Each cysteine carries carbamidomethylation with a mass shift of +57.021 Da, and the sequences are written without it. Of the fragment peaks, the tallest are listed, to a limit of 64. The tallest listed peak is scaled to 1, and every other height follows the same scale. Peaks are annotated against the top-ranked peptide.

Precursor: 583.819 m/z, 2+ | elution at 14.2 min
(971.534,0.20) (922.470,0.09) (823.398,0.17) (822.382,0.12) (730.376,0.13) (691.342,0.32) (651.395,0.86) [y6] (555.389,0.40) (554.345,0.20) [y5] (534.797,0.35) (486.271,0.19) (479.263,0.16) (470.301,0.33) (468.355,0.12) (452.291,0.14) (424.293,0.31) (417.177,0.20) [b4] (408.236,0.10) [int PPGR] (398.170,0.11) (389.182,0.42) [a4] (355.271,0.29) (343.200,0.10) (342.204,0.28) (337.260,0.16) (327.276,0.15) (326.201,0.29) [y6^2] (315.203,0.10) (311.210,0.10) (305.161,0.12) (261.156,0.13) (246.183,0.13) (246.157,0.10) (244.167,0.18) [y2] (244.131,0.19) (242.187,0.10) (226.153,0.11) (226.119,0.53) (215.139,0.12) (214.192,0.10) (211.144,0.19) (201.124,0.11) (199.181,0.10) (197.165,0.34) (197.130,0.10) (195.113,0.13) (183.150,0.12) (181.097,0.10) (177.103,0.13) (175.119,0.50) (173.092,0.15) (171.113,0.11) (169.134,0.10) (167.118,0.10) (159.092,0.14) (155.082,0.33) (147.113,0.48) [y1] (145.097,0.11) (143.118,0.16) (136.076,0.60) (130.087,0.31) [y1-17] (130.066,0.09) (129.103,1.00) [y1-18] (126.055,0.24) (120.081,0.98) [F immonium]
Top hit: [-17.0265]-QTGFVPPGRPK, probability 98%
Chemical formula: C54H83N15O14 | Theoretical neutral mass: 1165.6244 Da | Backbone bonds with an ion: 5 of 10 | Organism: Homo sapiens
Probable second peptide in the scan: ATAVMPDGQFK/2 at m/z 582.79, with b2 173.092, b3 244.131, b4 343.200, y4 479.263, y6 691.342, y7 822.382

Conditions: Species: Homo sapiens. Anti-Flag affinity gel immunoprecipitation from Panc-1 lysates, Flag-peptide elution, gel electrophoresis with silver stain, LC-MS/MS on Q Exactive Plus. Protease for the digest: trypsin. Peptides were fragmented with HCD and the spectra were recorded on Q Exactive Plus.